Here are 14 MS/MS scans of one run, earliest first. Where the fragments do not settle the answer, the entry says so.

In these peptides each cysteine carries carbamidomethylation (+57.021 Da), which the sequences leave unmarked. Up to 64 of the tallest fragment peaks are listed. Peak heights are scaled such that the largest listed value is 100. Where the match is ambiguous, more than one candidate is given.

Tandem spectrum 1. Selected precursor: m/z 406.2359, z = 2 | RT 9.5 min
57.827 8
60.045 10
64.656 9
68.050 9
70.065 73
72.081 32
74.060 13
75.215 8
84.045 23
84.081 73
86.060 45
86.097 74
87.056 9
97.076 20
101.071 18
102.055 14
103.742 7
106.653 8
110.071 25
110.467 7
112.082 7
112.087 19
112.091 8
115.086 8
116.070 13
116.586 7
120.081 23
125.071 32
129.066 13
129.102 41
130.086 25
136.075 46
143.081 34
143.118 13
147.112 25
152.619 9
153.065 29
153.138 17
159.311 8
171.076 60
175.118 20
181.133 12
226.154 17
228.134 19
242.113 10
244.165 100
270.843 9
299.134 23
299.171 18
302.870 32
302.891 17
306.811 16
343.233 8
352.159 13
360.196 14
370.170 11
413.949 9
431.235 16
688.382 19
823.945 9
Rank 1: [+42.0106]-AGAGAVVPK
Assignment confidence: 85%
Other contenders: other, 15%
Backbone bonds with an ion: 7 of 8 | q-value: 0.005 | Precursor neutral mass: 810.457 Da
Annotated peaks:
70.065  immonium P
72.081  immonium V
84.081  immonium K-NH3
86.060  a1
129.102  y1-H2O
130.086  y1-NH3
143.081  a2
147.112  y1
153.065  b2-H2O
171.076  b2
226.154  y2-H2O
228.134  int. GAV
242.113  b3
244.165  y2
299.134  b4
299.171  int. AGAV
343.233  y3
352.159  b5-H2O
370.170  b5

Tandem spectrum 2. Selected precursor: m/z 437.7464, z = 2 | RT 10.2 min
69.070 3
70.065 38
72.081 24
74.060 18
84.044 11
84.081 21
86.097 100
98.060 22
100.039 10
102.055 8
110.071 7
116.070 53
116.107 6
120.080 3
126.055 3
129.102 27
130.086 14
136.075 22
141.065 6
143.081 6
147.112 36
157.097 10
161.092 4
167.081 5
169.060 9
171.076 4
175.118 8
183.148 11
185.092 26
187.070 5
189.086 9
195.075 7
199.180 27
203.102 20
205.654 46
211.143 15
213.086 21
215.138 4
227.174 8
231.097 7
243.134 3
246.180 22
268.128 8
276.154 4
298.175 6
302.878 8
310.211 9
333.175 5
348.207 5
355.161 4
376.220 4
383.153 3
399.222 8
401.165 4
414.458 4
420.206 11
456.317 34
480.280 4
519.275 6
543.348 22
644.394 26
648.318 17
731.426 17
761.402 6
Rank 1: IIEVSGQ[+0.9840]K
Assignment confidence: 98%
Backbone bonds with an ion: 7 of 7 | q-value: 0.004 | Precursor neutral mass: 873.478 Da
Annotated peaks:
72.081  immonium V
84.044  immonium E-H2O
84.081  immonium K-NH3
86.097  immonium L/I
102.055  immonium E
129.102  y1-H2O
130.086  y1-NH3
147.112  y1
199.180  a2
227.174  b2
276.154  y2
333.175  y3
420.206  y4
519.275  y5
648.318  y6
761.402  y7

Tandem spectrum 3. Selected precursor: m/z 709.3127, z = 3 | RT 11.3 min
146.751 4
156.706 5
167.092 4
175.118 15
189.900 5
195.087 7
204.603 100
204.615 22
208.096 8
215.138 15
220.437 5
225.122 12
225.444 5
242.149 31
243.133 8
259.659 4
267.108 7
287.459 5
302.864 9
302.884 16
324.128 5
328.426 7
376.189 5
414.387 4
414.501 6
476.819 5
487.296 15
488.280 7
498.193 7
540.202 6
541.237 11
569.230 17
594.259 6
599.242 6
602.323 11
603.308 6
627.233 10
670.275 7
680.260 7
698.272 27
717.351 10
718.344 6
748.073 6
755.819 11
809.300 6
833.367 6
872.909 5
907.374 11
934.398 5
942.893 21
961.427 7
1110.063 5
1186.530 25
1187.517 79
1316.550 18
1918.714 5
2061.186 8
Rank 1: LQASSEGHEPQ[+0.9840]EDDDLAQR
Assignment confidence: 80%
Other contenders: LQASSEGHEPQEDDDLAQ[+0.9840]R, 15%
Precursor neutral mass: 2124.916 Da
Annotated peaks, assuming the first:
175.118  y1
225.122  b2-NH3
242.149  b2
324.128  int. EGH
487.296  y4
594.259  y10 2+
602.323  y5
717.351  y6
755.819  y13 2+
907.374  y16 2+
942.893  y17 2+
961.427  y8
1187.517  y10
1316.550  y11

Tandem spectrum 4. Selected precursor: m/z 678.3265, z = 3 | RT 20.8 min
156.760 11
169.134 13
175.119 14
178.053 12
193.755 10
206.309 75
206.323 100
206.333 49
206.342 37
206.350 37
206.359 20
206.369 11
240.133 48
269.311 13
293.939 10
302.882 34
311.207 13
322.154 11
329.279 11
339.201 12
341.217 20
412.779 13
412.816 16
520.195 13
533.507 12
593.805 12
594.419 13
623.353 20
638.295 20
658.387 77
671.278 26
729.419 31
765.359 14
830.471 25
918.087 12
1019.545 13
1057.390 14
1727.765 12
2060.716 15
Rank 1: [+26.0157]-GGVVCGDLCASTTAPVVSTR
Assignment confidence: 40%
Other contenders: other, 60%
Precursor neutral mass: 2031.958 Da
Annotated peaks:
175.119  y1
240.133  b3
311.207  a4
339.201  b4
658.387  y6
671.278  b7
729.419  y7
830.471  y8

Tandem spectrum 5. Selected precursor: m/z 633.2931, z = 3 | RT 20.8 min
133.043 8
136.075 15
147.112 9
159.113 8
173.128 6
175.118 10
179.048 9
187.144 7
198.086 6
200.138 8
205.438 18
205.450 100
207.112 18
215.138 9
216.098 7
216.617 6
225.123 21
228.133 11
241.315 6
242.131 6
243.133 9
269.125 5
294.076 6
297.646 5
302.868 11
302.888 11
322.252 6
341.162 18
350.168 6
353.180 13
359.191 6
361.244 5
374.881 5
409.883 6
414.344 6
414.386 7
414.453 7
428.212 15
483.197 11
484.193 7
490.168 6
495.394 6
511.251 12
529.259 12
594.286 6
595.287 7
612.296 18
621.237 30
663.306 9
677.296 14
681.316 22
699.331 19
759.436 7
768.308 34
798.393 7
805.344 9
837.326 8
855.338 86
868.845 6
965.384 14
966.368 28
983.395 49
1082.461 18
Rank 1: [+42.0106]-VTQGTTSVVQSFNRGDC
Assignment confidence: 85%
Other contenders: other, 15%
Backbone bonds with an ion: 10 of 16 | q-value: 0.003 | Precursor neutral mass: 1896.857 Da
Annotated peaks:
133.043  immonium C(cam)
179.048  y1
198.086  int. QS-H2O
200.138  int. VQ-CO
215.138  a2
216.098  int. QS
225.123  b2-H2O
228.133  int. VQ
243.133  b2
294.076  y2
353.180  b3-H2O
428.212  b4
483.197  y8-H2O 2+
490.168  y4-NH3
511.251  b5-H2O
529.259  b5
612.296  b6-H2O
621.237  y5
699.331  b7-H2O
768.308  y6
798.393  b8-H2O
837.326  y7-H2O
855.338  y7
965.384  y8-H2O
966.368  y8-NH3
983.395  y8
1082.461  y9

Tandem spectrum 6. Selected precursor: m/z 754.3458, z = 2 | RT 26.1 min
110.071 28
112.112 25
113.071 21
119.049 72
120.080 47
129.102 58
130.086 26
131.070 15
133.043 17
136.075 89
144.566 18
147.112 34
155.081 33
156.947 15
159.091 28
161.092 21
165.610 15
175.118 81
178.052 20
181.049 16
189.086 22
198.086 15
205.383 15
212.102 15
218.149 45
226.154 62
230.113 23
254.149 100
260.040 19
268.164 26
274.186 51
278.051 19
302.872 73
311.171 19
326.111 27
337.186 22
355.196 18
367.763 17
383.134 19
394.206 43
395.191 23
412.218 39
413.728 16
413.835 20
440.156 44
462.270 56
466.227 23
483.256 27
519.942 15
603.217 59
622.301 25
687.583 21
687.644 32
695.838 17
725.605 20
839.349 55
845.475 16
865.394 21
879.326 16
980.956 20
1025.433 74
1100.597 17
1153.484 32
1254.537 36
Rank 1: [+26.0157]-LNTGAWGCCPFAK
Assignment confidence: 90%
Backbone bonds with an ion: 9 of 12 | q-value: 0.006 | Precursor neutral mass: 1506.677 Da
Annotated peaks:
112.112  a1
120.080  immonium F
129.102  y1-H2O
130.086  y1-NH3
133.043  immonium C(cam)
147.112  y1
159.091  immonium W
212.102  int. TGA-H2O
218.149  y2
226.154  a2
230.113  int. TGA
254.149  b2
337.186  b3-H2O
355.196  b3
394.206  b4-H2O
395.191  b4-NH3
412.218  b4
462.270  y4
466.227  b5-NH3
483.256  b5
622.301  y5
839.349  y7
1025.433  y8
1153.484  y10
1254.537  y11

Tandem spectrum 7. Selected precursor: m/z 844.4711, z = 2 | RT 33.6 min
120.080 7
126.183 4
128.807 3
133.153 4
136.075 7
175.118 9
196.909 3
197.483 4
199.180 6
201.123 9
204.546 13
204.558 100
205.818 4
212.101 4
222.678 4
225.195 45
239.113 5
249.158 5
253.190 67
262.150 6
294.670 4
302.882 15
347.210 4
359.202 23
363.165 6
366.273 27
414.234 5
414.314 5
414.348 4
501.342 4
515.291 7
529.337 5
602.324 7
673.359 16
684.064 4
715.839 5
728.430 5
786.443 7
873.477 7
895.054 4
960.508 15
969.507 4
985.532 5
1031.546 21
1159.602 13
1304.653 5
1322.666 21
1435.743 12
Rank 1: SIAAATSALVKAASAAQR at M+1
Assignment confidence: 20%
Other contenders: SIAAATSALVKAASAAQ[+0.9840]R, 20%; ITGNSGKRLACGIIAR at M+1, 10%; other, 50%
Precursor neutral mass: 1686.928 Da (M+1 peak)
Annotated peaks, assuming the first:
175.118  y1
201.123  b2
414.234  b5
515.291  b6
602.324  b7
673.359  b8
786.443  b9

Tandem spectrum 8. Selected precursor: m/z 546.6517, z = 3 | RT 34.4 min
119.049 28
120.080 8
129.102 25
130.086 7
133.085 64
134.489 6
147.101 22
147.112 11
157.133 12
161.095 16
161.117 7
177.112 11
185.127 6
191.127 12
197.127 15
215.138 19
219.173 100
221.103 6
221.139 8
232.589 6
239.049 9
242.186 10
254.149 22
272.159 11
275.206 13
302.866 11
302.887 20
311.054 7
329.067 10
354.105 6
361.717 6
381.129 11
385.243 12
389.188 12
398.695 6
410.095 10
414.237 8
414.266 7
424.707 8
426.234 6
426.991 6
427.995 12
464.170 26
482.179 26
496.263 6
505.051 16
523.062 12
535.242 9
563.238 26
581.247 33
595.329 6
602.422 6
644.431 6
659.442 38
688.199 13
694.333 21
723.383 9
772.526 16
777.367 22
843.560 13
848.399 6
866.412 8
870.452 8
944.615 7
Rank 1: [+26.0157]-HGCTVLTALGTILKK
Assignment confidence: 80%
Other contenders: other, 20%
Precursor neutral mass: 1636.933 Da
Annotated peaks:
129.102  y1-H2O
130.086  y1-NH3
147.112  y1
221.103  b2
232.589  b4-H2O 2+
254.149  int. LGT-H2O
272.159  int. LGT
275.206  y2
381.129  b3
385.243  int. VLTA
389.188  b7-H2O 2+
424.707  b8-H2O 2+
464.170  b4-H2O
482.179  b4
563.238  b5-H2O
581.247  b5
602.422  y5
659.442  y6
694.333  b6
772.526  y7
777.367  b7-H2O
843.560  y8
848.399  b8-H2O
866.412  b8
944.615  y9

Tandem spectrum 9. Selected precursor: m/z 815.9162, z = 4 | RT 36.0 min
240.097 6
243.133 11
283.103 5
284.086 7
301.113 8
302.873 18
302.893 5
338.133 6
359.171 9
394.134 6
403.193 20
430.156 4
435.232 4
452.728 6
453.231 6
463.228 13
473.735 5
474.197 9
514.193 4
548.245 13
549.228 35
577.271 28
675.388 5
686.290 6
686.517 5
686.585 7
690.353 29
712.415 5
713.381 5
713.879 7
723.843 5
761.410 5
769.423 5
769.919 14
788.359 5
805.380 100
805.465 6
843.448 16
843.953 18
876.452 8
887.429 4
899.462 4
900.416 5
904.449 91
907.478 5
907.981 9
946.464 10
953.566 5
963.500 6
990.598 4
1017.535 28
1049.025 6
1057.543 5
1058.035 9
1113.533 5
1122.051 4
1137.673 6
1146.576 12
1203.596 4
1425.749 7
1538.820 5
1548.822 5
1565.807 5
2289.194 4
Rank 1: LEDTAFQVLLALPLSKDESSDNFGSFFLR at M+1
Assignment confidence: 55%
Other contenders: other, 45%
Precursor neutral mass: 3259.636 Da (M+1 peak)
Annotated peaks:
243.133  b2
788.359  b7-NH3
805.380  b7
876.452  a8
887.429  b8-NH3
904.449  b8
1017.535  b9

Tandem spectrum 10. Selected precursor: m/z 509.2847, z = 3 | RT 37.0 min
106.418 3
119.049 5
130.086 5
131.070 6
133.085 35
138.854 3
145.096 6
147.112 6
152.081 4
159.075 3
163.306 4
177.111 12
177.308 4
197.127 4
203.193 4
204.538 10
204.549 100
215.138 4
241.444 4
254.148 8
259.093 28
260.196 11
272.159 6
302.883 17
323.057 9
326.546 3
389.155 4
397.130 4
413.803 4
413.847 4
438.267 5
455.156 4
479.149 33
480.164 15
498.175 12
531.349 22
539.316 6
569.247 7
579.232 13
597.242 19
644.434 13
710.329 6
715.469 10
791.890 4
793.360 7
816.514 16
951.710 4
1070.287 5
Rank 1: [+42.0106]-HGCTVLTALGTILK
Assignment confidence: 90%
Backbone bonds with an ion: 9 of 13 | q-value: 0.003 | Precursor neutral mass: 1524.832 Da
Annotated peaks:
130.086  y1-NH3
147.112  y1
152.081  a1
254.148  int. LGT-H2O
260.196  y2
272.159  int. LGT
397.130  b3
480.164  b4-H2O
498.175  b4
531.349  y5
569.247  a5
579.232  b5-H2O
597.242  b5
644.434  y6
710.329  b6
715.469  y7
793.360  b7-H2O
816.514  y8

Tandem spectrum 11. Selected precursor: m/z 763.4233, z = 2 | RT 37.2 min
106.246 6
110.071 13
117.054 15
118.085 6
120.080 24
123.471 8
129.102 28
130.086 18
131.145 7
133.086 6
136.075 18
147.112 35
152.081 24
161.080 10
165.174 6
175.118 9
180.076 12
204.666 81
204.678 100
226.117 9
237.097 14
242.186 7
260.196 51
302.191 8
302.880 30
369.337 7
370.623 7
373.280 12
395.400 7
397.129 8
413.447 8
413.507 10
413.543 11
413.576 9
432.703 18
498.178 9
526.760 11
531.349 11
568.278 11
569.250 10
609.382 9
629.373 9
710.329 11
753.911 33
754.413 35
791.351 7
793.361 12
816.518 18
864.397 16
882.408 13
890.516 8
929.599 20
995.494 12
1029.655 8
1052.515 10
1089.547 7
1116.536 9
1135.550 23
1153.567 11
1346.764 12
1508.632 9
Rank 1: [+42.0106]-HGCTVLTALGTILK
Assignment confidence: 80%
Other contenders: other, 20%
Precursor neutral mass: 1524.832 Da
Annotated peaks:
110.071  immonium H
129.102  y1-H2O
130.086  y1-NH3
147.112  y1
152.081  a1
180.076  b1
237.097  b2
242.186  y2-H2O
260.196  y2
373.280  y3
397.129  b3
432.703  b8-H2O 2+
498.178  b4
526.760  b10 2+
531.349  y5
568.278  b11-H2O 2+
710.329  b6
754.413  prec-H2O 2+
793.361  b7-H2O
816.518  y8
864.397  b8-H2O
882.408  b8
929.599  y9
995.494  b9
1052.515  b10
1135.550  b11-H2O
1153.567  b11
1346.764  y13

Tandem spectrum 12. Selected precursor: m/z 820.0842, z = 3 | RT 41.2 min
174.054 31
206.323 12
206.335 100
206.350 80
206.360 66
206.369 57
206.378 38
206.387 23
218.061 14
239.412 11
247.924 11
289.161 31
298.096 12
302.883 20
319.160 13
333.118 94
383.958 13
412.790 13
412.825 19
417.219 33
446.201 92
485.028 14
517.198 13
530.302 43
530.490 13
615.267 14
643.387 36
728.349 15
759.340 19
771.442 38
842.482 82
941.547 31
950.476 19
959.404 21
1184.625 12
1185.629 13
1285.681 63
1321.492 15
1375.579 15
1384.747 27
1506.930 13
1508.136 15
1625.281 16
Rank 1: NW[+31.9898]LLFACHVTNEVAQLIQGGR
Assignment confidence: 90%
Backbone bonds with an ion: 13 of 20 | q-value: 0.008 | Precursor neutral mass: 2457.231 Da
Annotated peaks:
289.161  y3
298.096  int. CH
333.118  b2
417.219  y4
446.201  b3
530.302  y5
643.387  y6
759.340  b12 2+
771.442  y7
842.482  y8
941.547  y9
950.476  y17 2+
1184.625  y11
1185.629  y11 isotope
1285.681  y12
1384.747  y13

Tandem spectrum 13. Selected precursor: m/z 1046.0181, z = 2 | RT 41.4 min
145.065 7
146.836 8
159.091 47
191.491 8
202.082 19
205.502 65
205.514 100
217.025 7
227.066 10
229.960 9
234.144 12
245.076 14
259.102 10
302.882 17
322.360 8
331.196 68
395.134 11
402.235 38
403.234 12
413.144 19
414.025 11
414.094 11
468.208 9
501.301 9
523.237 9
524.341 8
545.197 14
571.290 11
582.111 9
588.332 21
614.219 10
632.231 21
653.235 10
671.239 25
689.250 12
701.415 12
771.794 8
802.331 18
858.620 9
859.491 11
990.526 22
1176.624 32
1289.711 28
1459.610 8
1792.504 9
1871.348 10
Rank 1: [+42.0106]-DSWNSGIISVMSALSVAPSK
Assignment confidence: 90%
Backbone bonds with an ion: 14 of 19 | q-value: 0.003 | Precursor neutral mass: 2090.022 Da
Annotated peaks:
159.091  immonium W
202.082  int. NS
227.066  b2-H2O
234.144  y2
245.076  b2
259.102  int. NSG
331.196  y3
402.235  y4
413.144  b3-H2O
501.301  y5
545.197  b4
588.332  y6
614.219  b5-H2O
632.231  b5
671.239  b6-H2O
689.250  b6
701.415  y7
802.331  b7
859.491  y9
990.526  y10
1176.624  y12
1289.711  y13

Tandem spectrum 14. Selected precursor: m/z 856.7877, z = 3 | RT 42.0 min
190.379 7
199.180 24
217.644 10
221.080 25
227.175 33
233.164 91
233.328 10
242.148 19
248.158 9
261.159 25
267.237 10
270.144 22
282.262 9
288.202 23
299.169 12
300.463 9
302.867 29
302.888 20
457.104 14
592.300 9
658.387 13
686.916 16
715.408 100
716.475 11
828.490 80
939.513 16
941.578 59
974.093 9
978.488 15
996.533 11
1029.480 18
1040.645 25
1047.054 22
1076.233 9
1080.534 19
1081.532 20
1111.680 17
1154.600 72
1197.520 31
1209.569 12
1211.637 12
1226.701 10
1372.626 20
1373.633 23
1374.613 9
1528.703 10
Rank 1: FLGGTTDTTILEADAVLLGLQEIR plus a sodium ion in place of a proton (+21.982 Da), site not determined
Assignment confidence: 90%
Precursor neutral mass: 2567.341 Da
Annotated peaks:
199.180  int. IL-CO
227.175  int. IL
233.164  a2
242.148  int. LQ
261.159  b2
288.202  y2
299.169  int. GLQ
658.387  y5
715.408  y6
828.490  y7
941.578  y8
996.533  y18 2+
1029.480  b10
1040.645  y9
1047.054  y19 2+
1111.680  y10
1154.600  y22 2+
1226.701  y11
1528.703  b15

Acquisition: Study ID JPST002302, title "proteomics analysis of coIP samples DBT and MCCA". Derived from Mus musculus. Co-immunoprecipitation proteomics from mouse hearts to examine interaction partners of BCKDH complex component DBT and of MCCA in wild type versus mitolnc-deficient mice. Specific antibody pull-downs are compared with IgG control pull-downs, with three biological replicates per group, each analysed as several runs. Sample details: treatment: anti-DBT antibody pull-down. Digestion of the proteins employed trypsin. Instrument = Q Exactive; fragmentation = HCD.